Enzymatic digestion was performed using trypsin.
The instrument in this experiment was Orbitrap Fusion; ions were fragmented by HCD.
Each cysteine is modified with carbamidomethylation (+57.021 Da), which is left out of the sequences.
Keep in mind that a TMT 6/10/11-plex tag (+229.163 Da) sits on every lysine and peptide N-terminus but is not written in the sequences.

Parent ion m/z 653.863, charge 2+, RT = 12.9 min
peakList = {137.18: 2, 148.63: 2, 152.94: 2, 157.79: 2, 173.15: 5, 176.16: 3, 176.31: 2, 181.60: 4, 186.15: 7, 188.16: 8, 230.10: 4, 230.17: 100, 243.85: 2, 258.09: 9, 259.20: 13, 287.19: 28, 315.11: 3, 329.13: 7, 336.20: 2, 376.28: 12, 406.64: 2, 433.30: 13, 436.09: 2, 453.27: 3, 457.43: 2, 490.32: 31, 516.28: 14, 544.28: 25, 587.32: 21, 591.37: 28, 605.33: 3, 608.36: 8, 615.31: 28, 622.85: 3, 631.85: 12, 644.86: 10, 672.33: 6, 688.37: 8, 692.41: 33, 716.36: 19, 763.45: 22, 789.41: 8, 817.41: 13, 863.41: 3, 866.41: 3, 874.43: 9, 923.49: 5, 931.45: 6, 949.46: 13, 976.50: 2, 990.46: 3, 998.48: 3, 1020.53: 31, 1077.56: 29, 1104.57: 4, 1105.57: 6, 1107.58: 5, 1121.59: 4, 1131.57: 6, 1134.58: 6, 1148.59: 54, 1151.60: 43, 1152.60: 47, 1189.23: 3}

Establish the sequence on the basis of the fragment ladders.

Precursor: m/z 653.863; charge: 2+; neutral mass: 1305.711 Da.

For the y series, read from the C-terminus and start from water plus a proton (19.018):
y1 376.28: +357.26 = K(+229.16)
y2 433.30: +57.02 = G
y3 490.32: +57.02 = G
y4 591.37: +101.05 = T
y5 692.41: +101.04 = T
y6 763.45: +71.04 = A
y7 923.49: +160.04 = C(+57.02)
y8 1020.53: +97.04 = P
Going from the last y ion to the whole peptide (MH+): 286.19 = G with the terminal +229.16

The b series goes from the N-terminus, and its starting value is a proton (1.007):
b1 287.19: +286.18 = G with the terminal +229.16
b3 544.28: +257.09 = maybe C(+57.02) + P, or E + Q; order not shown
b4 615.31: +71.03 = A
b5 716.36: +101.05 = T
b6 817.41: +101.05 = T
b7 874.43: +57.02 = G
b8 931.45: +57.02 = G
Interval from the last b ion to the full peptide (MH+ less H2O): 357.26 = K(+229.16)

Sequence matched: GPCATTGGK (theoretical mass 1305.712 Da).

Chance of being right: 99%
Peak labels: 230.10 is int(PC-CO), 230.17 is intact tag, 258.09 is int(PC), 259.20 is a1, 287.19 is b1, 329.13 is int(PCA), 376.28 is y1, 433.30 is y2, 490.32 is y3, 516.28 is a3, 544.28 is b3, 587.32 is a4, 591.37 is y4, 615.31 is b4, 644.86 is precursor-H2O++, 688.37 is a5, 692.41 is y5, 716.36 is b5, 763.45 is y6, 789.41 is a6, 817.41 is b6, 874.43 is b7, 923.49 is y7, 931.45 is b8, 1020.53 is y8